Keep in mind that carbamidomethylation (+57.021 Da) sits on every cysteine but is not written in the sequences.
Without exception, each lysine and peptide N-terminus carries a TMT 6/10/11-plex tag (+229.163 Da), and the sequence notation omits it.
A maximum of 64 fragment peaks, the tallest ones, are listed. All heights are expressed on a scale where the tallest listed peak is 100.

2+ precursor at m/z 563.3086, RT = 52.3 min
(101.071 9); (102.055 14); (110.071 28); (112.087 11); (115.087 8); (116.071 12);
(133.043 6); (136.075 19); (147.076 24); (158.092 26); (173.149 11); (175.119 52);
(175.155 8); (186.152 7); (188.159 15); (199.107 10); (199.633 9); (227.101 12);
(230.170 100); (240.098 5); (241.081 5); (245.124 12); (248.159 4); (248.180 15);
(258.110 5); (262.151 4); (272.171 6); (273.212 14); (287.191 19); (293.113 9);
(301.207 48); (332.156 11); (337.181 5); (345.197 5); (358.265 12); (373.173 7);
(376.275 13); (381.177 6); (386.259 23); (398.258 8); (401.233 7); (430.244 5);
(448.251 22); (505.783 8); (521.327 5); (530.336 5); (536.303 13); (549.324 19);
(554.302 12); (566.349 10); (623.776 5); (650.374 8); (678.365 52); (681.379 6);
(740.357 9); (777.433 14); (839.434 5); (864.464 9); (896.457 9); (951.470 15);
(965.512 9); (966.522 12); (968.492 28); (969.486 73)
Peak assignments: 175.119 is y1+ +R, 262.151 is y2+ +S, 448.251 is y4+ +VS, 740.357 is y6+ +YE, 287.191 is b1+ +G, 386.259 is b2+ +V, 549.324 is b3+ +Y, 678.365 is b4+ +E, 777.433 is b5+ +V, 864.464 is b6+ +S, 158.092 is y1-NH3+, 245.124 is y2-NH3+, 332.156 is y3-NH3+, 430.244 is y4-H2O+, 358.265 is a2+, 521.327 is a3+, 650.374 is a4+, 554.302 is precursor-H2O++, 102.055 is Imm-E, 112.087 is Imm-R-NH3, 136.075 is Imm-Y, 230.170 is whole tag
Best candidate: GVYEVSSR [0.99]
Calculated monoisotopic mass: 1124.6029 Da
Share of listed intensity explained: 47%
Cleavages seen: 7 of 7
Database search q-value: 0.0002
From protein: Fc gamma binding protein (FCGBP, A0A3Q2I7S8)
Residues: 2554-2561
Precursor neutral mass: 1124.603 Da
Order not shown by the fragments: none

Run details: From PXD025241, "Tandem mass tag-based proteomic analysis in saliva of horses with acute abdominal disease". Organism of origin: Equus caballus. Sample details: material: saliva; mixed conditions: acute abdominal disease and healthy horses with pooled internal standard. Digestion enzyme: trypsin. Spectra from Q Exactive Plus.